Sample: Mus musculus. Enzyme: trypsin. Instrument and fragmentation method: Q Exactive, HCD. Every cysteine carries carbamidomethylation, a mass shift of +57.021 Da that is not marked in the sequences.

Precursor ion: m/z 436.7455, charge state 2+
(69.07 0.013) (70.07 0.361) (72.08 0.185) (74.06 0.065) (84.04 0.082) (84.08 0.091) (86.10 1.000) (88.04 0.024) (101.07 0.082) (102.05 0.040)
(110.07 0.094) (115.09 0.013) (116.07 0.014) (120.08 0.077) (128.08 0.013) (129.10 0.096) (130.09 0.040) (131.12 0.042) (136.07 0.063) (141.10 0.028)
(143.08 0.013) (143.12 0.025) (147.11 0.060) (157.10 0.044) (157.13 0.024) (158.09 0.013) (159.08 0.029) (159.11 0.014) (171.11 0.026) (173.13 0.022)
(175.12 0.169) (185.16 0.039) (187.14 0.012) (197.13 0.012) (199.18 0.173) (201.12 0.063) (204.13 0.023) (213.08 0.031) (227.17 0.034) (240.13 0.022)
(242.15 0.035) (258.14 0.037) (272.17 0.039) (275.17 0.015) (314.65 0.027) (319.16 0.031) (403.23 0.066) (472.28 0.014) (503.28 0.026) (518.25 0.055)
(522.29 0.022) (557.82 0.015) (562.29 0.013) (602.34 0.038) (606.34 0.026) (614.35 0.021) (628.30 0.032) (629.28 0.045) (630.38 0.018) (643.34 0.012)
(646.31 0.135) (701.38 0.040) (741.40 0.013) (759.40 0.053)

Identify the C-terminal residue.
Arginine, R.

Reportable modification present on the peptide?
Negative.

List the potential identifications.
ILQDIDR
Estimated confidence: secure
Runners-up: none

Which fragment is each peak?
175.12: y1 +R; 403.23: y3 +ID; 518.25: y4 +D; 646.31: y5 +Q; 759.40: y6 +L; 227.17: b2 +IL; 158.09: y1-NH3; 628.30: y5-H2O; 629.28: y5-NH3; 314.65: y5-H2O++; 199.18: a2; 242.15: int LQ; 84.04: imm(Q-NH3); 86.10: imm(L/I); 88.04: imm(D); 101.07: imm(Q)

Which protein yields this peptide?
Uncharacterized protein C5orf34 homolog (Q3UJC8), residues 626 to 632; number of other genes with the same peptide: 1.

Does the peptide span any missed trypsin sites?
It has none.